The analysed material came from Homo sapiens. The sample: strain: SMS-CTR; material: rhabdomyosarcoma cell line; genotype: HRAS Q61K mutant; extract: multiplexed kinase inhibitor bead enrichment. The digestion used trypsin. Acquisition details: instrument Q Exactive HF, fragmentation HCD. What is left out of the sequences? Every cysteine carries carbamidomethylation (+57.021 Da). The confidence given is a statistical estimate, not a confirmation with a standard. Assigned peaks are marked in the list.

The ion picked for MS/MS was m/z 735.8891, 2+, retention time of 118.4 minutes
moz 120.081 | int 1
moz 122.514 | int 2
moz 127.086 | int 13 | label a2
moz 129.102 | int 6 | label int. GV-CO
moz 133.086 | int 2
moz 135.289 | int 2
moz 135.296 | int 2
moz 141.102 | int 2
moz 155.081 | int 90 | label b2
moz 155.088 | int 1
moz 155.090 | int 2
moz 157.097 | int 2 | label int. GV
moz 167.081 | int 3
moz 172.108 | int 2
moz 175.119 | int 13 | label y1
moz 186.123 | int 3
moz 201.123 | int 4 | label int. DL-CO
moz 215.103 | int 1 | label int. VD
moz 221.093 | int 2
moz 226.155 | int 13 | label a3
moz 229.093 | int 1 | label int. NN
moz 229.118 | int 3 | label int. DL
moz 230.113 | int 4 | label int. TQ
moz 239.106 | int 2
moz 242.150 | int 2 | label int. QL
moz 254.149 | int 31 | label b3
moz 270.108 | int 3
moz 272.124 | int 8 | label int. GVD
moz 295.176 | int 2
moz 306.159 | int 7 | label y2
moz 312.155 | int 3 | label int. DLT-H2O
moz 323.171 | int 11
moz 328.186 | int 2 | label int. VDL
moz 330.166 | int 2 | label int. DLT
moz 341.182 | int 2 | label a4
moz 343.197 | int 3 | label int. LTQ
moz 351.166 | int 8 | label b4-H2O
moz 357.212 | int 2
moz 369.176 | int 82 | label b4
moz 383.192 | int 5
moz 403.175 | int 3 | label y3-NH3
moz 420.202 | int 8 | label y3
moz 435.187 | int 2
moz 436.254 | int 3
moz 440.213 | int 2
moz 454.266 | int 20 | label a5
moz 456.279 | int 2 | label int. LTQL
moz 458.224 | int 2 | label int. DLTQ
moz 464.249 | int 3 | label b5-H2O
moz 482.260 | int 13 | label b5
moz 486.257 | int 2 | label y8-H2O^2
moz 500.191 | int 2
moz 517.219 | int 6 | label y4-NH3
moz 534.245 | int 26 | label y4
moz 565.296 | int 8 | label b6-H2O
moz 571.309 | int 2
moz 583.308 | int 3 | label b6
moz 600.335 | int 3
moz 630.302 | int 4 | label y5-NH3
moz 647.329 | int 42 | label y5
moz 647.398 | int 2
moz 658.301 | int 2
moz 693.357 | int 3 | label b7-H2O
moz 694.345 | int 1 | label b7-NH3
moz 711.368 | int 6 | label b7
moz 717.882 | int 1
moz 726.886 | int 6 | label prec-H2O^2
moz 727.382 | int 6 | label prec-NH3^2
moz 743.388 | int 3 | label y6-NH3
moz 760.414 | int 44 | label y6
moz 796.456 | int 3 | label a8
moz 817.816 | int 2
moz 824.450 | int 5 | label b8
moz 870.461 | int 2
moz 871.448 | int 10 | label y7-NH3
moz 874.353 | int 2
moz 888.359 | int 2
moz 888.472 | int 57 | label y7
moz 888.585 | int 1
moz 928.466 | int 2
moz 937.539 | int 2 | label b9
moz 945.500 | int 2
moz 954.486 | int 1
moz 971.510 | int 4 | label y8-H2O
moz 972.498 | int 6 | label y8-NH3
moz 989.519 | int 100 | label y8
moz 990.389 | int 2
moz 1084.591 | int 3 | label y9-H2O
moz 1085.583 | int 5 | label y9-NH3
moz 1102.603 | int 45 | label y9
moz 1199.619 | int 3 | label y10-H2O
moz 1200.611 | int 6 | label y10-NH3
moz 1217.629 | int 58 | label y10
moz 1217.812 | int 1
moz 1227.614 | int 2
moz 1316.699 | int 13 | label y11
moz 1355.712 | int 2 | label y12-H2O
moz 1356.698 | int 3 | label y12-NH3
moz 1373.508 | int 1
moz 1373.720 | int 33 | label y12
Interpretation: PGVDLTQLLNNMR - 0.99
Modifications: none; Molecular formula: C62H107N19O20S; Monoisotopic mass: 1469.7660 Da; Matched intensity: 91%; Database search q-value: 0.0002; Protein match: Keratin, type I cytoskeletal 10 (KRT10, P13645); Position in protein: 310-322; Organism: Homo sapiens; Residues whose order the peaks leave open: none